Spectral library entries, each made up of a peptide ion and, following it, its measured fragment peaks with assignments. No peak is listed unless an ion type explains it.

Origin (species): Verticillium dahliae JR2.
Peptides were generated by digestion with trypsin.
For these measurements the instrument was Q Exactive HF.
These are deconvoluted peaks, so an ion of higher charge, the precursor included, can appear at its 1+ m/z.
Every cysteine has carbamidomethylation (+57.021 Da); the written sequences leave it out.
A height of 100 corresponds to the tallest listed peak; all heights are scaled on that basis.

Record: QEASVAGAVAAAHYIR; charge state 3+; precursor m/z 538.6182
(129.0657,6) = AG internal
(131.0815,8) = AS-28 internal
(136.0757,5) = imm. Y
(141.0657,5) = AS-18 internal
(143.1178,6) = VA-28 internal
(159.0762,3) = AS internal
(159.1128,12) = SV-28 internal
(169.0969,2) = SV-18 internal
(171.1131,7) = VA internal
(175.1187,14) = y1
(187.1071,6) = SV internal
(200.1031,15) = AGA internal
(201.0857,1) = EA internal
(209.1018,1) = AH internal
(214.1183,3) = AAA internal
(228.1344,10) = VAG internal
(230.1141,12) = a2
(240.0989,8) = b2-18
(241.0813,13) = b2-17
(242.1496,2) = AVA internal
(258.1072,6) = b2
(271.1763,11) = y2-17
(288.2046,5) = y2
(299.1714,13) = VAGA internal
(312.1184,12) = b3-17
(399.1508,9) = b4-17
(450.7554,7) = y8(2+)
(451.2658,21) = y3
(497.2339,5) = b5-18
(568.2726,1) = b6-18
(571.3061,3) = y4-17
(588.3257,38) = y4
(625.2932,20) = b7-18
(659.3633,43) = y5
(696.3304,36) = b8-18
(713.3734,1) = y6-17
(714.3455,1) = b8
(730.3993,62) = y6
(795.4009,6) = b9-18
(801.4368,100) = y7
(866.4291,2) = b10-18
(900.5064,23) = y8
(937.4663,1) = b11-18
(971.5348,6) = y9
(1028.5619,29) = y10
(1099.5968,36) = y11
Assignment confidence: near certain

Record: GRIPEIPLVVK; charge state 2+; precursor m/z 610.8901
(86.0969,36) = imm. L/I
(129.1024,54) = y1-18
(130.0864,46) = y1-17
(147.1127,97) = y1
(183.1490,12) = IP-28 internal
(197.1024,9) = b2-17
(211.1445,15) = IP internal
(214.1300,11) = b2
(228.1713,11) = y2-18
(246.1813,59) = y2
(299.2157,2) = a3
(310.2136,5) = PLV internal
(327.2124,3) = b3
(333.7012,3) = b6(2+)
(340.1857,3) = IPE internal
(345.2491,13) = y3
(488.3042,3) = b9(2+)
(553.3126,24) = b5
(555.3888,19) = y5
(638.3962,3) = a6
(666.3934,49) = b6
(763.4464,48) = b7
(848.5371,23) = a8
(876.5286,100) = b8
(894.5594,5) = y8
(947.6032,42) = a9
(975.6006,73) = b9
Assignment confidence: near certain

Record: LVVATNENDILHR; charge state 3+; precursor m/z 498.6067
(110.0716,19) = imm. H
(112.0871,3) = imm. R-17
(157.1086,3) = y1-18
(158.0925,12) = y1-17
(175.1190,82) = y1
(185.1649,100) = a2
(213.1600,40) = b2
(312.1739,23) = y2
(425.2614,27) = y3
(440.2253,27) = y7-17(2+)
(505.7543,4) = y8(2+)
(521.3151,7) = y4-17
(538.3469,20) = y4
(547.7651,4) = y9-17(2+)
(641.3282,4) = y11(2+)
(653.3736,15) = y5
(767.4106,30) = y6
(896.4563,16) = y7
(1010.5058,12) = y8
(1111.5504,12) = y9
(1182.5833,12) = y10
Assignment confidence: near certain

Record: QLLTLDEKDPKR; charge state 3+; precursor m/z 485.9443
(102.0550,4) = imm. E
(175.1191,46) = y1
(187.1442,27) = LT-28 internal
(197.1283,30) = LT-18 internal
(200.6371,55) = y3(2+)
(214.1547,19) = a2
(215.1386,14) = LT internal
(224.1397,18) = b2-18
(225.1226,4) = b2-17
(226.1550,4) = PK internal
(229.1162,3) = LD internal
(242.1492,5) = b2
(245.0781,3) = DE internal
(303.2127,5) = y2
(322.1973,4) = y5(2+)
(330.1635,4) = TLD internal
(337.2234,5) = b3-18
(400.2668,100) = y3
(439.2555,4) = b4-17
(515.2936,23) = y4
(519.7732,5) = b9-18(2+)
(643.3867,9) = y5
(666.3807,19) = b6-18
(754.4175,19) = y6-18
(772.4315,26) = y6
(887.4530,32) = y7
(1000.5416,27) = y8
(1101.5851,49) = y9
(1214.6760,25) = y10
Assignment confidence: near certain